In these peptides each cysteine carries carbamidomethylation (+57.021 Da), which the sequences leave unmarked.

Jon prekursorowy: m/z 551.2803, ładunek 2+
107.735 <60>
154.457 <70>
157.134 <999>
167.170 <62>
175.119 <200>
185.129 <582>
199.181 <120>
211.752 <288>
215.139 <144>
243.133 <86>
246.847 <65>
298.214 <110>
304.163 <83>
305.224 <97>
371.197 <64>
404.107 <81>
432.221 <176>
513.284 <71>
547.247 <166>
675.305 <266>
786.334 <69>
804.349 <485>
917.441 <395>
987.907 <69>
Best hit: ALIEQDQER
Probability correct: 99%
Theoretical neutral mass: 1100.5462 Da
Share of listed intensity explained: 78%
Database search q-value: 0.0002
Protein match: Trigger factor (tig, Q0KBK5)
Location: 317-325
Observed mass: 1100.546 Da
Labelled peaks: 175.119 -> y1+ +R, 304.163 -> y2+ +E, 432.221 -> y3+ +Q, 547.247 -> y4+ +D, 675.305 -> y5+ +Q, 804.349 -> y6+ +E, 917.441 -> y7+ +I, 185.129 -> b2+ +AL, 298.214 -> b3+ +I, 786.334 -> y6-H2O+, 157.134 -> a2+, 215.139 -> internal IE-CO, 243.133 -> internal IE

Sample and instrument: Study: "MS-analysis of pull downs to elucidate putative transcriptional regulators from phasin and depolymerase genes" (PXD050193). The sample was obtained from Cupriavidus necator H16. The sample: strain: Re2058/pCB113 (derived from H16); material: promoter pull-down eluate from crude protein extract; medium: mineral salts medium with canola oil and urea; treatment: promoter DNA pull-down. For digestion, trypsin was used. Note that the instrument was Q Exactive HF. The peak lists were processed by MaxQuant, which moves fragments of known charge to their 1+ m/z.